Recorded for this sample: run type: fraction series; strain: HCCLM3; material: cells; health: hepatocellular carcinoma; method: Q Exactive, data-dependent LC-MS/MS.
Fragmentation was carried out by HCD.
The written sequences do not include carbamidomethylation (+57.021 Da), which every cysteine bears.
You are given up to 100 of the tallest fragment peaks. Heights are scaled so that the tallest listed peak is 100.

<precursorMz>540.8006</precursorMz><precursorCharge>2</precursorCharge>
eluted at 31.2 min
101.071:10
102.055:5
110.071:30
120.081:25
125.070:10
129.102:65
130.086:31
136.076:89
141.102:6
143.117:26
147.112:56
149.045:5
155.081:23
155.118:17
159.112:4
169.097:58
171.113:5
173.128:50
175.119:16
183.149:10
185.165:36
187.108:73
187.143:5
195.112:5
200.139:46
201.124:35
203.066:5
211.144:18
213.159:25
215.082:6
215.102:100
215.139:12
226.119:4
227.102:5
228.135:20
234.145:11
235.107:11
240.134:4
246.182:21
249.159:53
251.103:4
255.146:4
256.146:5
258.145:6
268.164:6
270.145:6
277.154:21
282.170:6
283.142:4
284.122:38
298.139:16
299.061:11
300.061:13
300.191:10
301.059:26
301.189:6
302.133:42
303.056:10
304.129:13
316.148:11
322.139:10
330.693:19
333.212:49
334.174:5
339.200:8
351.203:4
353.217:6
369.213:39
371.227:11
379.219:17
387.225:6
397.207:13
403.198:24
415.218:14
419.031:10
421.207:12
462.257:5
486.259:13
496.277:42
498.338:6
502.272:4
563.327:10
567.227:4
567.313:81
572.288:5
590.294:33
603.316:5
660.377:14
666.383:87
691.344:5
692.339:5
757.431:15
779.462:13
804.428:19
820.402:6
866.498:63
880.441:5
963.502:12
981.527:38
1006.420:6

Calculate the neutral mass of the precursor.
1079.587 Da; that is (m/z − 1.00728) times 2.

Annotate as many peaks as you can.
147.112 y(1), 246.182 y(2), 333.212 y(3), 496.277 y(4), 567.313 y(5), 666.383 y(6), 779.462 y(7), 866.498 y(8), 981.527 y(9), 215.102 b(2), 302.133 b(3), 415.218 b(4), 129.102 y(1)-H2O, 130.086 y(1)-NH3, 284.122 b(3)-H2O, 397.207 b(4)-H2O, 187.108 a(2), 387.225 a(4), 143.117 internal VA-CO, 171.113 internal VA, 173.128 internal SL-CO, 185.165 internal LV-CO, 201.124 internal SL, 203.066 internal DS, 213.159 internal LV, 235.107 internal AY, 251.103 internal YS, 298.139 internal DSL-H2O, 300.191 internal SLV, 304.129 internal AYS-H2O, 316.148 internal DSL, 322.139 internal AYS, 334.174 internal VAY, 371.227 internal SLVA, 421.207 internal VAYS, 136.076 immonium Y

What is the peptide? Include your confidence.
VDSLVAYSVK
Conf.: confident, 99%

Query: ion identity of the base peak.
That's b(2) at m/z 215.102, in other words the first 2 residues (VD), charge 1+.

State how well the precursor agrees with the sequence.
theoretical_mz=540.8004; error=+0.3 ppm.

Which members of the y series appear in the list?
y1, y2, y3, y4, y5, y6, y7, y8 and y9.